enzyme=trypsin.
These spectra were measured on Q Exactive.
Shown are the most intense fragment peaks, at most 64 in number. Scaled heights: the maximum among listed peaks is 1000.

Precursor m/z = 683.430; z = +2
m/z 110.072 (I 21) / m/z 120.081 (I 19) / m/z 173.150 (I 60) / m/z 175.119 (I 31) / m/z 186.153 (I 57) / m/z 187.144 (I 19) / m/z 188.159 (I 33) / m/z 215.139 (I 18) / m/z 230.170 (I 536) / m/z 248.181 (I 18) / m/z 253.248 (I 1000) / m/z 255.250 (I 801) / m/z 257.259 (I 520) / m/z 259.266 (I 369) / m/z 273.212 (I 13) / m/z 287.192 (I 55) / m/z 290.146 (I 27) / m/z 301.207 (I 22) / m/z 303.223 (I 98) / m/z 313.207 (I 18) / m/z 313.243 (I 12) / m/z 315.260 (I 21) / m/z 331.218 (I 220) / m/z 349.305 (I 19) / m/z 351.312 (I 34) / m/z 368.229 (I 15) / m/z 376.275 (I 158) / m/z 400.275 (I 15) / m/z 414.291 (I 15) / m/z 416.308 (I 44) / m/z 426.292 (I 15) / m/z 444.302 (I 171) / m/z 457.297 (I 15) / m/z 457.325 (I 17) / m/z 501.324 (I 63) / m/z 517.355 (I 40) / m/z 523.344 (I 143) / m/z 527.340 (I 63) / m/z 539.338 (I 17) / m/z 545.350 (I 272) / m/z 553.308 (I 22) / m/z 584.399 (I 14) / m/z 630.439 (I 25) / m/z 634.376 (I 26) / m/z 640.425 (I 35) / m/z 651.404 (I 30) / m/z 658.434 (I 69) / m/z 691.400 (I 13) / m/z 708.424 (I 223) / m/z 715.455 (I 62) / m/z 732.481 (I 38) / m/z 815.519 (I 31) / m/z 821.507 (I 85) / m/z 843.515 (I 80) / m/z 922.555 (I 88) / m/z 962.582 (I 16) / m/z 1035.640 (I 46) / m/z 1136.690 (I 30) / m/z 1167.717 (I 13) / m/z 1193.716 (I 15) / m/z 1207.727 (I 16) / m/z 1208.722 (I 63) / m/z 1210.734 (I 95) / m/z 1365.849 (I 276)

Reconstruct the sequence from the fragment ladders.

The precursor sits at m/z 683.430 with charge 2+, so the neutral mass is 1364.845 Da.

y ladder (C-terminus first), start = water + proton (19.018):
y1 376.275: +357.257 = K(+229.16)
y2 523.344: +147.069 = F
y3 651.404: +128.060 = Q
y4 708.424: +57.020 = G
y5 821.507: +113.083 = L/I
y6 922.555: +101.048 = T
y7 1035.640: +113.085 = L/I
Final y -> MH+: 330.21 = T with the terminal +229.16

b series from the N-terminal end, starting value H+ (1.007):
b1 331.218: +330.211 = T with the terminal +229.16
b2 444.302: +113.084 = L/I
b3 545.350: +101.048 = T
b4 658.434: +113.084 = L/I
b5 715.455: +57.021 = G
b6 843.515: +128.060 = Q
Step from the last b ion to MH+ less water: 504.33 = a gap that could be F + K(+229.16)

Matched peptide: [+229.1629]-TLTIGQFK[+229.1629]. Calculated mass: 1364.843 Da. The mass differences alone cannot distinguish L from I.

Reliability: very strong, 99%
Fragment annotation: {"imm(F)": 120.08, "tag ion": 230.17, "a1": 303.22, "b1": 331.22, "y1": 376.28, "a2": 416.31, "b2-H2O": 426.29, "b2": 444.30, "a3": 517.36, "y2": 523.34, "b3-H2O": 527.34, "b3": 545.35, "a4": 630.44, "y3-NH3": 634.38, "b4-H2O": 640.43, "y3": 651.40, "b4": 658.43, "y4-NH3": 691.40, "y4": 708.42, "b5": 715.46, "a6": 815.52, "y5": 821.51, "b6": 843.52, "y6": 922.56, "y7": 1035.64, "precursor": 1365.85}